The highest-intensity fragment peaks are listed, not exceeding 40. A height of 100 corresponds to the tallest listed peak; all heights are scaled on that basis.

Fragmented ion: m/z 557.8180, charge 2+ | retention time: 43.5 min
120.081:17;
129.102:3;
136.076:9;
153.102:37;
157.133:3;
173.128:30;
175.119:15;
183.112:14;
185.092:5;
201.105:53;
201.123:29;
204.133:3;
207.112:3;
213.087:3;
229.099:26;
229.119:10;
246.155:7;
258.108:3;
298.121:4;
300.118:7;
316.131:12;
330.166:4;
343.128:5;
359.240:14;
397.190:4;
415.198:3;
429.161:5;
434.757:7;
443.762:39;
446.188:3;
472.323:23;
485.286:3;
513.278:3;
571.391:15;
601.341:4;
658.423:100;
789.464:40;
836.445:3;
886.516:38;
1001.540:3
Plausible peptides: {"LDPMSVLLAR": "secure, 99%"}
Modified residues: none
Theoretical neutral mass: 1113.6216 Da
Explained intensity: 73%
Bond coverage: 9 of 9
From protein: Lysosomal Pro-X carboxypeptidase (PRCP, P42785)
Residues: 465-474
Species: Homo sapiens
Assigned peaks:
- y(1), 175.119
- y(2), 246.155
- y(3), 359.240
- y(4), 472.323
- y(5), 571.391
- y(6), 658.423
- y(7), 789.464
- y(8), 886.516
- y(8) 2+, 443.762
- y(9), 1001.540
- b(2), 229.119
- y(8)-H2O 2+, 434.757
- a(2), 201.123
- internal DP-CO, 185.092
- internal PM-CO, 201.105
- internal DP, 213.087
- internal PM, 229.099
- internal PMS-H2O, 298.121
- internal PMS, 316.131
- internal PMSV, 415.198

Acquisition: Source organism: Homo sapiens. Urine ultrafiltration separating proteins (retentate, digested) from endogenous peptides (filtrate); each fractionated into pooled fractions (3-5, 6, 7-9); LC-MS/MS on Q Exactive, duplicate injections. Conditions of this sample: material: urine; clinical group: healthy; extract: protein fraction (ultrafiltration retentate, digested); fraction: fraction 3-5; method: LC-MS/MS, Q Exactive. Acquired with HCD fragmentation.